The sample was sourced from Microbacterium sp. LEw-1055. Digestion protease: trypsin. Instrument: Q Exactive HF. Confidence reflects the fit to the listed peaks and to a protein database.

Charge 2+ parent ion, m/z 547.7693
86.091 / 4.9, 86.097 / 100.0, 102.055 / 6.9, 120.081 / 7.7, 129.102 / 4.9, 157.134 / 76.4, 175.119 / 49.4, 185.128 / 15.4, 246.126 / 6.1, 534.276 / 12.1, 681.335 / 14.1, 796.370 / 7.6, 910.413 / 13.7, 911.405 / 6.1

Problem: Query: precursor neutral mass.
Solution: 1093.524 Da, i.e. (m/z − 1.00728) × 2.

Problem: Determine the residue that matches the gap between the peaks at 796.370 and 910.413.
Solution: That is a gap of 114.043, so it matches asparagine (N) (residue mass 114.043).

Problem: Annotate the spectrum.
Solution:
y1 +R	175.119
y4 +MLD	534.276
y5 +F	681.335
y6 +D	796.370
y7 +N	910.413
b2 +AI	185.128
a2	157.134
immonium L/I	86.097
immonium F	120.081

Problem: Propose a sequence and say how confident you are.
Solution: AINDFMLDR
Estimated confidence: 99%

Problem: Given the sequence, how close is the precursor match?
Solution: The calculated value is m/z 547.7686, and the resulting error is +1.3 ppm.

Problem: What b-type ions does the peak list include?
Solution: b2.

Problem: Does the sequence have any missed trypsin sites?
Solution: Zero missed sites.